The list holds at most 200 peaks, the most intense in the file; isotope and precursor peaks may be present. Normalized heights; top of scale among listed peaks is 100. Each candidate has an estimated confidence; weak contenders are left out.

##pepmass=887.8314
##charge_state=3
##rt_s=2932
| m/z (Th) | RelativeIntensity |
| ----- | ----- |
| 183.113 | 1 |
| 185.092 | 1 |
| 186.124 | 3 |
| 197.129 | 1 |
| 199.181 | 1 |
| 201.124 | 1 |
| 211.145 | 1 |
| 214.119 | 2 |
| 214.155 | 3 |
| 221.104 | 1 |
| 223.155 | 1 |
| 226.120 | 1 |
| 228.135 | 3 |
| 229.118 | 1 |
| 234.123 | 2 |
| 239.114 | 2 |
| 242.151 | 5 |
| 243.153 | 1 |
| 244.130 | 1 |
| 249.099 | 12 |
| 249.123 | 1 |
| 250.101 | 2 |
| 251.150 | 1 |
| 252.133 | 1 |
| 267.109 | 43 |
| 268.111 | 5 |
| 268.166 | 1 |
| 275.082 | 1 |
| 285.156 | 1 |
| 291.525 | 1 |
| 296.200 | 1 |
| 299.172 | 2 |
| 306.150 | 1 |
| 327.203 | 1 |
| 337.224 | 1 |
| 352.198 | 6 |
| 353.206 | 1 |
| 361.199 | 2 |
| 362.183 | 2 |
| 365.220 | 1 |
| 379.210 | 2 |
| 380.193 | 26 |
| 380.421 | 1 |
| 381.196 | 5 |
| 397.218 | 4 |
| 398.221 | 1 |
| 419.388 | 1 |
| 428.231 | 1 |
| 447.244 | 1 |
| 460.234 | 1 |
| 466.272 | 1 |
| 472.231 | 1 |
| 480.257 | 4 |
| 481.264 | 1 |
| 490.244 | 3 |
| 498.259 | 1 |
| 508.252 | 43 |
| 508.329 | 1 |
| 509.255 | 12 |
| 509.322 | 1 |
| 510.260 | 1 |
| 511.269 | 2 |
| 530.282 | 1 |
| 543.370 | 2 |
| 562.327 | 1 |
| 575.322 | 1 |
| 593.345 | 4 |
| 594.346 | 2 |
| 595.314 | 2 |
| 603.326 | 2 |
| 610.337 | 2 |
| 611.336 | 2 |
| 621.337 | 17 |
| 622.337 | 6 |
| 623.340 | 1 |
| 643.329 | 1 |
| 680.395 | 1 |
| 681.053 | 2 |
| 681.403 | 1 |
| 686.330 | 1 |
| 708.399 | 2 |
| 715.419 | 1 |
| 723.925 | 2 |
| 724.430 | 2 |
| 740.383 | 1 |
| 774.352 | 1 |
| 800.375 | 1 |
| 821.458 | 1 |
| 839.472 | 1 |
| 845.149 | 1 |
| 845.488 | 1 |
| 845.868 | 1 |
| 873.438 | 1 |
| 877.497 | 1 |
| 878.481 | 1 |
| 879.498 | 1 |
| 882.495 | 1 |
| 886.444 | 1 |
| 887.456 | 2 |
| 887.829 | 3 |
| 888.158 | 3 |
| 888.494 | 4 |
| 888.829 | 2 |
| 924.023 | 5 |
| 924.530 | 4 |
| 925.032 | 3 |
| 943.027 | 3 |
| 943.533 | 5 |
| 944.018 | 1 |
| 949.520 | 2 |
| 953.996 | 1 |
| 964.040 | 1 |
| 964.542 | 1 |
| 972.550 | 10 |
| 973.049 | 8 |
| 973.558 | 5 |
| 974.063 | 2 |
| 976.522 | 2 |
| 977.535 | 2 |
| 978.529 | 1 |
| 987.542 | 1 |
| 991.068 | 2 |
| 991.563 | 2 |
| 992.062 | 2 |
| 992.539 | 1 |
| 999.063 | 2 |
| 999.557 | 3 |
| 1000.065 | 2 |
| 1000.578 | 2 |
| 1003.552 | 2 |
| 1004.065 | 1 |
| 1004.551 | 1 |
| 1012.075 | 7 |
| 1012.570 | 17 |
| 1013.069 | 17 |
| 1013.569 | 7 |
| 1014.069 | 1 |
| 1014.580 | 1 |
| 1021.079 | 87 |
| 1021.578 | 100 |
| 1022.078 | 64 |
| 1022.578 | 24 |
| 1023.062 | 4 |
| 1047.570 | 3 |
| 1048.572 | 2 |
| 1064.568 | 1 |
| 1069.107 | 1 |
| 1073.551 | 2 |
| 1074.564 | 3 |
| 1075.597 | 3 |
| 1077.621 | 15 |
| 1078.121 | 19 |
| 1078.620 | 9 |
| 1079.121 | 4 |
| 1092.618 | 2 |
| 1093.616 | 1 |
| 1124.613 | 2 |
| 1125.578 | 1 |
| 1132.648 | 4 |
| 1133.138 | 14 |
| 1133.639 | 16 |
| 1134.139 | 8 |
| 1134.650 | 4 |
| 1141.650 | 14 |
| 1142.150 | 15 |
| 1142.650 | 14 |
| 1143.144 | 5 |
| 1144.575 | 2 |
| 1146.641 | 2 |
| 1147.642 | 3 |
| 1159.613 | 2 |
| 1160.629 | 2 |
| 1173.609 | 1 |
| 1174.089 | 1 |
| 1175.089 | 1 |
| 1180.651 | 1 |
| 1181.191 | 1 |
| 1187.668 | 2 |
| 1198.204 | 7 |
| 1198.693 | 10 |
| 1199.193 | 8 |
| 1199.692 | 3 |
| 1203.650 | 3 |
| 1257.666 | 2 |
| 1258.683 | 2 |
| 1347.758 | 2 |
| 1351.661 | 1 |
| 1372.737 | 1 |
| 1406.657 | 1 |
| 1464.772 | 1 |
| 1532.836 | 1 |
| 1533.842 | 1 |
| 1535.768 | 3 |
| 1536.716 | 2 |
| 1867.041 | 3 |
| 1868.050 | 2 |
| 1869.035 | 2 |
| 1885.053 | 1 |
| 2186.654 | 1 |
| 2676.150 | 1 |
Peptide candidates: {"(ac)-SHIQIPPGLTELLQGYTVEVLRR": "90%"}
Modified residues: acetylation on the N-terminus | Elemental formula: C120H197N33O35 | Precursor mass error: +2.8 ppm | Share of listed intensity explained: 79% | Bonds covered: 9 of 22
Assigned peaks: 183.113: TV-H2O internal, 201.124: TV internal, 211.145: IP internal, 214.155: IQ-CO internal, 223.155: HI-CO internal, 229.118: VE internal, 239.114: a2, 242.151: IQ internal, 243.153: IQ internal iso1, 249.099: b2-H2O, 250.101: b2-H2O iso1, 251.150: HI internal, 252.133: PPG internal, 267.109: b2, 268.111: b2 iso1, 268.166: PGL internal, 299.172: LQG internal, 352.198: a3, 362.183: b3-H2O, 365.220: IPPG internal, 379.210: HIQ internal, 380.193: b3, 381.196: b3 iso1, 480.257: a4, 481.264: a4 iso1, 490.244: b4-H2O, 498.259: PGLTE internal, 508.252: b4, 509.255: b4 iso1, 510.260: b4 iso2, 543.370: y4, 593.345: a5, 594.346: a5 iso1, 595.314: PPGLTE internal, 603.326: b5-H2O, 621.337: b5, 622.337: b5 iso1, 623.340: b5 iso2, 715.419: y12-NH3++, 723.925: y12++, 724.430: y12++ iso1, 887.829: parent+++, 888.158: parent+++ iso1, 888.494: parent+++ iso2, 888.829: parent+++ iso3, 924.023: y16++, 924.530: y16++ iso1, 925.032: y16++ iso2, 964.040: y17-NH3++, 964.542: y17-NH3++ iso1, 972.550: y17++, 973.049: y17++ iso1, 973.558: y17++ iso2, 974.063: y17++ iso3, 1012.075: y18-H2O++, 1012.570: y18-NH3++, 1013.069: y18-NH3++ iso1, 1013.569: y18-NH3++ iso2, 1014.069: y18-NH3++ iso3, 1021.079: y18++, 1021.578: y18++ iso1, 1022.078: y18++ iso2, 1022.578: y18++ iso3, 1069.107: y19-NH3++, 1075.597: y9-NH3, 1077.621: y19++, 1078.121: y19++ iso1, 1078.620: y19++ iso2, 1079.121: y19++ iso3, 1092.618: y9, 1093.616: y9 iso1, 1132.648: y20-H2O++, 1133.138: y20-NH3++, 1133.639: y20-NH3++ iso1, 1134.139: y20-NH3++ iso2, 1134.650: y20-NH3++ iso3, 1141.650: y20++, 1142.150: y20++ iso1, 1142.650: y20++ iso2, 1143.144: y20++ iso3, 1203.650: y10-NH3

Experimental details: Sample origin: Sus scrofa domesticus. Conditions of this sample: material: decellularized heart extracellular matrix hydrogel. The enzyme used for digestion was trypsin. Setup: Q Exactive HF, HCD.